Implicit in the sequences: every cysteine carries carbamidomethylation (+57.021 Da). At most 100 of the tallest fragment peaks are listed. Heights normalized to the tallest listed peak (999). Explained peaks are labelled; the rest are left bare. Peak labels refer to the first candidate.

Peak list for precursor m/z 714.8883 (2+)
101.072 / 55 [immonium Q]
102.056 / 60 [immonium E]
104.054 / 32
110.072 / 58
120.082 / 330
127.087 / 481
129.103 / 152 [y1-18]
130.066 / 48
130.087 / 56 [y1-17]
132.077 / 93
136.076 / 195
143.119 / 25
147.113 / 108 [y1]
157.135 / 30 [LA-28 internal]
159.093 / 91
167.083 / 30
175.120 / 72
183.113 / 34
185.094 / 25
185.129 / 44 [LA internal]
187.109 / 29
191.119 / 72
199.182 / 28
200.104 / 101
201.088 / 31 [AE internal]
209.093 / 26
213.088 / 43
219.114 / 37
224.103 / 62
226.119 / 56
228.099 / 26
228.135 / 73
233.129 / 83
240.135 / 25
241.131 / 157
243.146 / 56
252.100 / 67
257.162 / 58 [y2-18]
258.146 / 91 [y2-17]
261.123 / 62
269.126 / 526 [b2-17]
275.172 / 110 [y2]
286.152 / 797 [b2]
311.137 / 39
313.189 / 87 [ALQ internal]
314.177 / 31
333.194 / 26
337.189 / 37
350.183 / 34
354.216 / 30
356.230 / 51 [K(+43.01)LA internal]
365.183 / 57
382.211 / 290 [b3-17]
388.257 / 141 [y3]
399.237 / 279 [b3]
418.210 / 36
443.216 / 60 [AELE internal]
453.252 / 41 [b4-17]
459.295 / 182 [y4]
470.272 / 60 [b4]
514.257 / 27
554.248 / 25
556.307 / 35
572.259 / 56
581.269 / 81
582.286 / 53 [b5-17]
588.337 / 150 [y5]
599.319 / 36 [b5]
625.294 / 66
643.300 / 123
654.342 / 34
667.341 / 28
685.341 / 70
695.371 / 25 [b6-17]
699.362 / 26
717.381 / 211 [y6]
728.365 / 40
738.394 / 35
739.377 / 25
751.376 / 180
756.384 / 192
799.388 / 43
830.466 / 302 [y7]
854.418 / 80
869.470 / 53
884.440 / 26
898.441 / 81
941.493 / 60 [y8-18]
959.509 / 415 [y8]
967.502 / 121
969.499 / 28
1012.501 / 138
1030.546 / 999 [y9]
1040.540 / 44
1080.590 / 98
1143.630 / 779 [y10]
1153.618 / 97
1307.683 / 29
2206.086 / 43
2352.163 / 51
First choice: NK(+43.01)LAELEEALQK
Confidence: 90%
Monoisotopic mass: 1427.7620 Da
Cleavages seen: 10 of 11
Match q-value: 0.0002
Protein: Keratin, type II cytoskeletal 5 (KRT5, P13647)
Protein positions: 430-441
Neutral mass: 1427.762 Da

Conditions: Taxonomy: Enterobacter cloacae. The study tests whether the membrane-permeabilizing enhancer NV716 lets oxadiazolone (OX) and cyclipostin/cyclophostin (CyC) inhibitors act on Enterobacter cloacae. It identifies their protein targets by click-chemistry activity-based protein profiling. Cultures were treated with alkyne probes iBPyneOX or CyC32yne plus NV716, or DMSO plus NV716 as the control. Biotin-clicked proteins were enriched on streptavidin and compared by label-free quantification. Sample conditions: strain: ATCC 23355; material: cell lysate; extract: streptavidin enrichment of click-labelled proteins. Proteolysis: trypsin. The spectra were recorded on Q Exactive Plus. The software merged each recognised isotope cluster into one peak at charge 1.